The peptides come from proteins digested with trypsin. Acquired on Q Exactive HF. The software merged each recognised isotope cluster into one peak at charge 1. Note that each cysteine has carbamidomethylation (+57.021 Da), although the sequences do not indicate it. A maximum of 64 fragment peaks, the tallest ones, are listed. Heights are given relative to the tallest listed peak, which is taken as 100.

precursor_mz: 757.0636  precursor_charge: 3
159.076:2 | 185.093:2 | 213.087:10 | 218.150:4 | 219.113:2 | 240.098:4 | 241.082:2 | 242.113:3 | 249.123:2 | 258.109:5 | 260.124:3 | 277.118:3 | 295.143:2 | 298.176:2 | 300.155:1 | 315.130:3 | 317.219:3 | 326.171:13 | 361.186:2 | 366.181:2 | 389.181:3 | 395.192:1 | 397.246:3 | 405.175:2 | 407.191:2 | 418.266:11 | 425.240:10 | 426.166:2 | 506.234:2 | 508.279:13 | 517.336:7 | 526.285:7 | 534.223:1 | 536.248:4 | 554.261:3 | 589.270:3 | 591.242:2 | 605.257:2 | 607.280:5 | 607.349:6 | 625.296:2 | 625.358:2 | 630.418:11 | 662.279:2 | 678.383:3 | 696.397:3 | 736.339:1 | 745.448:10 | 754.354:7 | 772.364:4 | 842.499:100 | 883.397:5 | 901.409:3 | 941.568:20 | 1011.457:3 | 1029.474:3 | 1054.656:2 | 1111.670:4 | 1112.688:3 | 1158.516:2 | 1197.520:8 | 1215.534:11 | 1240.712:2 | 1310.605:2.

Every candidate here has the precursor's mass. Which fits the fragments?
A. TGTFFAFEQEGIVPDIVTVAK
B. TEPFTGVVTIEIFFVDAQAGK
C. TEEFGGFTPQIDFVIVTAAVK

Candidate A, TGTFFAFEQEGIVPDIVTVAK. Matched b and y fragment ions: 21 for A, 0 for B and 1 for C.

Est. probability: 0.99
What each peak is: b2 159.076 | int. PD-CO 185.093 | int. PD 213.087 | y2 218.150 | int. FA 219.113 | int. EQ-H2O 240.098 | b3-H2O 242.113 | int. TF 249.123 | int. EQ 258.109 | b3 260.124 | int. FE 277.118 | int. FF 295.143 | int. EGI 300.155 | int. QEG 315.130 | y3 317.219 | int. PDI 326.171 | int. FFA 366.181 | b4-H2O 389.181 | int. FEQ 405.175 | b4 407.191 | y4 418.266 | int. IVPD 425.240 | y5 517.336 | int. PDIVT 526.285 | int. FEQE 534.223 | b5-H2O 536.248 | b5 554.261 | b6 625.296 | int. PDIVTV 625.358 | y6 630.418 | y7 745.448 | b7-H2O 754.354 | b7 772.364 | y8 842.499 | b8-H2O 883.397 | b8 901.409 | y9 941.568 | b9-H2O 1011.457 | b9 1029.474 | y10 1054.656 | y11 1111.670 | b10 1158.516 | b11-H2O 1197.520 | b11 1215.534 | y12 1240.712 | b12-H2O 1310.605